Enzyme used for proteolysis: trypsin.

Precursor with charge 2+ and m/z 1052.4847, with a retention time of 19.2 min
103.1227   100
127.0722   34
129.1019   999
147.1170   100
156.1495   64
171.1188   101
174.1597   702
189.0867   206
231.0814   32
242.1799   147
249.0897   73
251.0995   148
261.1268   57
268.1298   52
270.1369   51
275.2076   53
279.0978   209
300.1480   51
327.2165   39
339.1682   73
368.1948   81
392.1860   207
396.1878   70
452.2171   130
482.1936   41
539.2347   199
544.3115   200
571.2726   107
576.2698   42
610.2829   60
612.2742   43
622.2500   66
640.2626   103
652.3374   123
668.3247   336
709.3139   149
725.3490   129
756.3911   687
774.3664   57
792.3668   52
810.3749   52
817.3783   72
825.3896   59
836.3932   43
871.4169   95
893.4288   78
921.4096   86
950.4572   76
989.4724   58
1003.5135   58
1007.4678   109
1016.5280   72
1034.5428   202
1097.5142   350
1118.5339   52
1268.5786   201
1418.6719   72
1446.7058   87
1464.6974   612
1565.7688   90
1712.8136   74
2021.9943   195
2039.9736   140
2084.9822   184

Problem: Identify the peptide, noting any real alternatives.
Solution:
  DYIM(ox)TPVGNPEDPDGPN(deam)KK: 90%

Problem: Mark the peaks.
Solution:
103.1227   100 [none]
127.0722   34 [none]
129.1019   999 [y1-H2O]
147.1170   100 [none]
156.1495   64 [none]
171.1188   101 [none]
174.1597   702 [none]
189.0867   206 [none]
231.0814   32 [none]
242.1799   147 [none]
249.0897   73 [none]
251.0995   148 [a2]
261.1268   57 [none]
268.1298   52 [none]
270.1369   51 [none]
275.2076   53 [y2]
279.0978   209 [b2]
300.1480   51 [none]
327.2165   39 [none]
339.1682   73 [none]
368.1948   81 [internal PVGN]
392.1860   207 [b3]
396.1878   70 [none]
452.2171   130 [none]
482.1936   41 [none]
539.2347   199 [none]
544.3115   200 [y5]
571.2726   107 [none]
576.2698   42 [b5-CH4SO]
610.2829   60 [internal PDGPN(deam)K]
612.2742   43 [a5]
622.2500   66 [b5-H2O]
640.2626   103 [b5]
652.3374   123 [none]
668.3247   336 [none]
709.3139   149 [none]
725.3490   129 [none]
756.3911   687 [y7]
774.3664   57 [y15-H2O²⁺]
792.3668   52 [none]
810.3749   52 [none]
817.3783   72 [none]
825.3896   59 [none]
836.3932   43 [b7]
871.4169   95 [y8]
893.4288   78 [none]
921.4096   86 [none]
950.4572   76 [none]
989.4724   58 [none]
1003.5135   58 [none]
1007.4678   109 [b9]
1016.5280   72 [none]
1034.5428   202 [none]
1097.5142   350 [y10]
1118.5339   52 [none]
1268.5786   201 [y12]
1418.6719   72 [none]
1446.7058   87 [y14-H2O]
1464.6974   612 [y14]
1565.7688   90 [y15]
1712.8136   74 [y16]
2021.9943   195 [none]
2039.9736   140 [none]
2084.9822   184 [none]

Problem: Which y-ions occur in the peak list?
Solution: y2, y5, y7, y8, y10, y12, y14, y15 and y16.

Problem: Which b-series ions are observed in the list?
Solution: b2, b3, b5, b7 and b9.

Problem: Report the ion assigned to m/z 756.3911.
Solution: The peak at m/z 756.3911 is assigned to y7, which represents the last 7 residues (PDGPNKK), charge 1+.